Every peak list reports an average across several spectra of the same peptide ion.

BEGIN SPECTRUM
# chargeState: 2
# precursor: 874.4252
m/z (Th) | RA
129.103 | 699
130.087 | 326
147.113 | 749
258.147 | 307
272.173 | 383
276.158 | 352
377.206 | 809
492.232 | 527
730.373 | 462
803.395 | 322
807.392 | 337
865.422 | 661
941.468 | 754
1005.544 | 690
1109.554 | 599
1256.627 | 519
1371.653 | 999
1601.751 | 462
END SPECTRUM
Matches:
- AAAQTMRPNPAFDTEK 0.99
Molecular formula: C74H118N22O25S | Calculated mass: 1746.8359 Da | Bonds covered: 8 of 15 | Residues whose order the peaks leave open: A3-R7, P8-N9, P10-A11
Labelled peaks:
1371.653: b_13
377.206: y_3
941.468: b_9
147.113: y_1
129.103: y_1-H2O
865.422: p-H2O++
1109.554: b_11
492.232: y_4
1256.627: b_12
730.373: b_7
1601.751: b_15
276.158: y_2
807.392: y_7
130.087: y_1-NH3
803.395: y_14++
258.147: y_2-H2O

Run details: This one is from Escherichia coli. Precursor fragmentation: HCD.